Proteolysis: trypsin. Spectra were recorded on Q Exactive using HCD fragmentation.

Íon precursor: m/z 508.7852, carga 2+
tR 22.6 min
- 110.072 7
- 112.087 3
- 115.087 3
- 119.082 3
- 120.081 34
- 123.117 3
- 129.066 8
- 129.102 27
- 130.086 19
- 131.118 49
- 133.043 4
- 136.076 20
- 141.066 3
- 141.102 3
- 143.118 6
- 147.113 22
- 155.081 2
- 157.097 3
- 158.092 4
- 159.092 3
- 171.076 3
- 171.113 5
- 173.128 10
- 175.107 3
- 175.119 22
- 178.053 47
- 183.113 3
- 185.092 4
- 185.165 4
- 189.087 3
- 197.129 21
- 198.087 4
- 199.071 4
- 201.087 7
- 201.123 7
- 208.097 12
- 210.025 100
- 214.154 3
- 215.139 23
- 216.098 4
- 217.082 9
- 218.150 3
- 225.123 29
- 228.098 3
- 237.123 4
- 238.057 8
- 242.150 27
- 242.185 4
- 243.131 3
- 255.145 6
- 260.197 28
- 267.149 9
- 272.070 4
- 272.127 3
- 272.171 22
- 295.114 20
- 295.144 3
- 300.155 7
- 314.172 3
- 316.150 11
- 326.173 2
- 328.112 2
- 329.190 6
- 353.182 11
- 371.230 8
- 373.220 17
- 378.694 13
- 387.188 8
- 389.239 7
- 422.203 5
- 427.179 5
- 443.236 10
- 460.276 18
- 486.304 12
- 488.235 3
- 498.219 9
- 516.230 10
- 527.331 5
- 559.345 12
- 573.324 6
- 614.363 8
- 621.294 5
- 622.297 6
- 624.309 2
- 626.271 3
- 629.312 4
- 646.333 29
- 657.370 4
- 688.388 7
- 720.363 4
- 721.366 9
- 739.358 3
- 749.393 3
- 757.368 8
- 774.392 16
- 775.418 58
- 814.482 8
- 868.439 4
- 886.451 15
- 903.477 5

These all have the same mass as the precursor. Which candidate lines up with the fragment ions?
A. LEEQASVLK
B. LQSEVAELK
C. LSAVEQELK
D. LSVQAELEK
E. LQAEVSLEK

Choose B, LQSEVAELK. b and y ions matched to peaks: 5 for A, 10 for B, 8 for C, 4 for D and 5 for E.

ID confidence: very strong, 99%
Assigned peaks: 129.102 y1-H2O; 130.086 y1-NH3; 147.113 y1; 214.154 a2; 225.123 b2-NH3; 242.150 b2; 242.185 y2-H2O; 260.197 y2; 300.155 internal-EVA; 314.172 internal-AEL; 316.150 internal-SEV; 371.230 y3-H2O; 387.188 internal-SEVA; 389.239 y3; 443.236 y8-H2O^2; 460.276 y4; 559.345 y5; 688.388 y6; 739.358 b7-H2O; 757.368 b7; 775.418 y7; 886.451 y8-NH3; 903.477 y8